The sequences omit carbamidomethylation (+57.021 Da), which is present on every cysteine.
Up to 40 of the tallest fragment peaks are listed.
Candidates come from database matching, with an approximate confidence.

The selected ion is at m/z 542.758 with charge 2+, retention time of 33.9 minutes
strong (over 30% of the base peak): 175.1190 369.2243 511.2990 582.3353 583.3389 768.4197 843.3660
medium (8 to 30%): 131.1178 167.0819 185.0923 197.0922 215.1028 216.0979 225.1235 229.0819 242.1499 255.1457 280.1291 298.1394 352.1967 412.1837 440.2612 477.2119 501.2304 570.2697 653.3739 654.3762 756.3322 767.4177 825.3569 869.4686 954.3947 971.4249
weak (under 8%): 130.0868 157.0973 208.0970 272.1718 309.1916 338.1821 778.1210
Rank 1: LQSGETMYR
ID confidence: very strong, 99%
Modified residues: none | Formula: C45H73N13O16S | Theoretical neutral mass: 1083.5019 Da | Share of listed intensity explained: 33% | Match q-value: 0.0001 | Protein: arginine--tRNA ligase (KK1_015876, A0A151T2Z4) | Protein's organism: Cajanus cajan
What each peak is:
  175.1190 y1
  225.1235 b2-NH3
  242.1499 b2
  338.1821 y2
  477.2119 y8-H2O++
  570.2697 y4
  756.3322 y6
  825.3569 y7-H2O
  843.3660 y7
  954.3947 y8-NH3
  971.4249 y8

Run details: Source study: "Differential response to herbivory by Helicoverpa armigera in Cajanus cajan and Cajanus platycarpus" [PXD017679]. Taxon: Cajanus cajan. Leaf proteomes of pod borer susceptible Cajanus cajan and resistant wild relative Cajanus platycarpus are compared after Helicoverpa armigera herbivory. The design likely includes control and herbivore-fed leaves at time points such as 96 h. Sample conditions: material: leaf. Digest: trypsin. Which instrument? Q Exactive HF.